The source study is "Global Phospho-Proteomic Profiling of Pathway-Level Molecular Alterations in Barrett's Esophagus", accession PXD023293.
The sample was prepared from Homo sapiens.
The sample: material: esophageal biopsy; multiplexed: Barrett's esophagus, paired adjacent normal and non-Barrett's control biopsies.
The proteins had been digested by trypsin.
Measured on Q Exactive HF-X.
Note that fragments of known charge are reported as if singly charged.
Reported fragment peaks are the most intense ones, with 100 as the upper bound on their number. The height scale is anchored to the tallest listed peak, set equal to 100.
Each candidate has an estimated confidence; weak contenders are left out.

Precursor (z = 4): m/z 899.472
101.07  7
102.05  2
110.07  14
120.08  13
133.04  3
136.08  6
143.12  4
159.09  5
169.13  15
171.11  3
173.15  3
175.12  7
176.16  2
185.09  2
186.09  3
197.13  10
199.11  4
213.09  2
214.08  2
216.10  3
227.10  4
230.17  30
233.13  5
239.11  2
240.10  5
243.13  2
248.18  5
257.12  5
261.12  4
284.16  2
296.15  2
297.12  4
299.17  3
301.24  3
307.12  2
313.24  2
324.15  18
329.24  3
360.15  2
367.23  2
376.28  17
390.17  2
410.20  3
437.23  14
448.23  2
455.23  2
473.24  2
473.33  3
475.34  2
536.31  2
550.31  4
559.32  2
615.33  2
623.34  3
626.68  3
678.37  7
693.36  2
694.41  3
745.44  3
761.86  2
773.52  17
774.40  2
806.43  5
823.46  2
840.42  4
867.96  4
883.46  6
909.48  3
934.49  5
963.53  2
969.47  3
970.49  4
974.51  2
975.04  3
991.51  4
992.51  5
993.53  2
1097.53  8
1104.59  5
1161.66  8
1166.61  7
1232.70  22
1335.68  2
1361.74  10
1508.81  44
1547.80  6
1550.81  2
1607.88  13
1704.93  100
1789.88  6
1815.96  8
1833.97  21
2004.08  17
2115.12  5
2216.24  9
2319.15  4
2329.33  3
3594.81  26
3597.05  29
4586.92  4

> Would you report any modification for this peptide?
Yes, the following: carbamidomethylation on C23 and a TMT 6/10/11-plex tag on K29.

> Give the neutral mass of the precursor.
3593.859 Da, from (m/z − 1.00728) × 4.

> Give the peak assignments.
* 376.28 = y1+ +K(+229.16)
* 773.52 = y4+ +QLR
* 1161.66 = y7+ +C(+57.02)LD
* 1232.70 = y8+ +A
* 1361.74 = y9+ +E
* 1508.81 = y10+ +F
* 1607.88 = y11+ +V
* 1704.93 = y12+ +P
* 1833.97 = y13+ +E
* 2004.08 = y15+ +GL
* 324.15 = b2+ +WH
* 437.23 = b3+ +L
* 550.31 = b4+ +L
* 678.37 = b5+ +Q
* 806.43 = b6+ +Q
* 934.49 = b7+ +Q
* 991.51 = b8+ +G
* 1104.59 = b9+ +L
* 1335.68 = b12+ +SGS
* 1815.96 = y13-H2O+
* 993.53 = y15-H2O++
* 2115.12 = y16-NH3+
* 296.15 = a2+
* 143.12 = GL-CO internal
* 169.13 = PV-CO internal
* 171.11 = GL internal
* 186.09 = QG internal
* 197.13 = PV internal
* 199.11 = EP-CO internal
* 216.10 = SQ internal
* 227.10 = EP internal
* 243.13 = LE internal
* 257.12 = QQ internal
* 299.17 = QGL internal
* 360.15 = SGSQ internal
* 473.24 = EPVF internal
* 101.07 = imm. Q
* 102.05 = imm. E
* 110.07 = imm. H
* 120.08 = imm. F
* 133.04 = imm. C(cam)
* 159.09 = imm. W
* 230.17 = tag ion

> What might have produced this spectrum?
WHLLQQQGLSGSQQGLEPVFEAC(+57.02)LDQLRK(+229.16)
Confidence: 0.99

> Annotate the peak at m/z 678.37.
The peak at m/z 678.37 belongs to b5+, i.e. the first 5 residues (WHLLQ), charge 1+.